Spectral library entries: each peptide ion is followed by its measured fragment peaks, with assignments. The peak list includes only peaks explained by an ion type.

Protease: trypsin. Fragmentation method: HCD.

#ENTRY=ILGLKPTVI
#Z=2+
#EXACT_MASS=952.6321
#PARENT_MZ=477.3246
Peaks
132.102, int 34 [y1]
171.113, int 5 [int LG]
173.129, int 6 [int TV-CO]
181.097, int 6 [int PT-H2O]
199.108, int 11 [int PT]
199.181, int 100 [a2]
201.124, int 5 [int TV]
226.155, int 3 [int KP]
227.176, int 20 [b2]
231.171, int 9 [y2]
242.186, int 4 [int LK]
270.181, int 2 [y5-H2O++]
280.166, int 15 [int PTV-H2O]
284.197, int 12 [b3]
298.177, int 16 [int PTV]
299.208, int 6 [int GLK]
327.203, int 3 [int KPT]
396.260, int 3 [int GLKP]
411.261, int 7 [y4-H2O]
412.293, int 5 [int LGLK]
426.271, int 5 [int KPTV]
429.271, int 50 [y4]
539.357, int 4 [y5-H2O]
557.366, int 14 [y5]
705.467, int 4 [b7-H2O]
709.461, int 13 [y7-H2O]
723.477, int 8 [b7]
727.472, int 34 [y7]
822.545, int 10 [b8]
840.556, int 16 [y8]
//
Match confidence: confident

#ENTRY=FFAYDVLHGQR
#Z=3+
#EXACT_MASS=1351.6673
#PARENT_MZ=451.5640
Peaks
110.071, int 8 [imm H]
120.081, int 100 [imm F]
136.076, int 23 [imm Y]
175.119, int 6 [y1]
187.108, int 3 [int DV-CO]
191.119, int 5 [int FA-CO]
207.113, int 10 [int AY-CO]
215.103, int 1 [int DV]
219.113, int 3 [int FA]
235.108, int 3 [int AY]
249.133, int 6 [y4++]
251.151, int 1 [int LH]
267.150, int 16 [a2]
279.098, int 5 [int YD]
295.145, int 2 [b2]
305.675, int 2 [y5++]
350.135, int 10 [int AYD]
355.209, int 2 [y6++]
360.199, int 10 [y3]
412.721, int 4 [y7++]
449.205, int 2 [int AYDV]
480.233, int 2 [y4-NH3]
494.255, int 4 [y8++]
497.258, int 17 [y4]
529.771, int 4 [y9++]
610.343, int 15 [y5]
709.412, int 7 [y6]
824.438, int 12 [y7]
987.503, int 4 [y8]
//
Match confidence: confident

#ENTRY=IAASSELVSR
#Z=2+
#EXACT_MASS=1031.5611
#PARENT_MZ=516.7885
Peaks
102.055, int 6 [imm E]
112.087, int 2 [imm R-NH3]
115.086, int 5 [int AA-CO]
131.082, int 3 [int AS-CO]
141.066, int 12 [int AS-H2O]
143.082, int 2 [int AA]
157.134, int 48 [a2]
158.092, int 4 [y1-NH3]
159.077, int 13 [int AS]
175.119, int 14 [y1]
185.129, int 55 [b2]
185.165, int 2 [int LV-CO]
213.160, int 3 [int LV]
217.082, int 4 [int SE]
245.124, int 3 [y2-NH3]
256.166, int 8 [b3]
262.151, int 6 [y2]
330.166, int 2 [int SEL]
361.219, int 7 [y3]
415.723, int 2 [y8-H2O++]
474.303, int 14 [y4]
603.347, int 12 [y5]
690.379, int 26 [y6]
777.410, int 46 [y7]
830.438, int 5 [y8-H2O]
831.425, int 2 [y8-NH3]
848.447, int 100 [y8]
901.469, int 6 [y9-H2O]
919.484, int 72 [y9]
//
Match confidence: confident

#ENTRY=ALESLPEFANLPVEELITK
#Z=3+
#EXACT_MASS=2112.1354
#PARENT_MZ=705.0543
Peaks
102.055, int 20 [imm E]
120.081, int 68 [imm F]
129.102, int 32 [y1-H2O]
130.086, int 13 [y1-NH3]
147.113, int 26 [y1]
157.134, int 61 [a2]
169.134, int 21 [int PV-CO]
173.129, int 9 [int SL-CO]
185.128, int 39 [b2]
187.144, int 11 [int IT-CO]
197.128, int 16 [int PV]
199.108, int 12 [int PE-CO]
200.140, int 10 [int NL-CO]
201.124, int 12 [int SL]
211.144, int 7 [int LP]
215.139, int 11 [int IT]
227.103, int 33 [int PE]
228.135, int 9 [int NL]
229.118, int 7 [int VE]
243.135, int 11 [int LE]
248.161, int 17 [y2]
314.170, int 8 [b3]
326.172, int 13 [int PVE]
333.157, int 8 [int FAN]
361.245, int 7 [y3]
372.178, int 7 [int EEL]
374.172, int 16 [int PEF]
383.193, int 17 [b4-H2O]
401.203, int 8 [b4]
445.207, int 12 [int PEFA]
455.214, int 30 [int PVEE]
464.772, int 30 [y8++]
496.277, int 12 [b5-H2O]
559.253, int 22 [int PEFAN]
568.298, int 30 [int PVEEL]
603.370, int 7 [y5]
672.334, int 23 [int PEFANL]
681.381, int 14 [int PVEELI]
732.412, int 21 [y6]
831.483, int 16 [y7]
928.536, int 100 [y8]
1041.621, int 8 [y9]
1155.659, int 8 [y10]
//
Match confidence: confident

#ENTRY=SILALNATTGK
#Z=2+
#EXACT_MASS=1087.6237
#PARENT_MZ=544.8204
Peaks
129.103, int 4 [y1-H2O]
130.086, int 2 [y1-NH3]
147.113, int 4 [y1]
157.134, int 8 [int LA-CO]
173.129, int 100 [a2]
185.129, int 8 [int LA]
186.087, int 2 [int NA]
186.124, int 1 [y2-H2O]
201.124, int 37 [b2]
204.135, int 4 [y2]
228.135, int 3 [int LN]
287.172, int 1 [y3-H2O]
298.213, int 1 [int ILA]
299.172, int 4 [int ALN]
305.182, int 10 [y3]
314.208, int 10 [b3]
367.235, int 2 [b4-H2O]
370.209, int 4 [int ALNA]
385.247, int 2 [b4]
388.220, int 1 [y8++]
406.230, int 10 [y4]
459.258, int 1 [y5-H2O]
477.268, int 9 [y5]
574.284, int 2 [y6-NH3]
591.310, int 16 [y6]
686.384, int 2 [y7-H2O]
704.395, int 24 [y7]
757.426, int 2 [y8-H2O]
758.409, int 1 [y8-NH3]
775.432, int 33 [y8]
870.507, int 2 [y9-H2O]
871.489, int 1 [y9-NH3]
888.516, int 30 [y9]
//
Match confidence: confident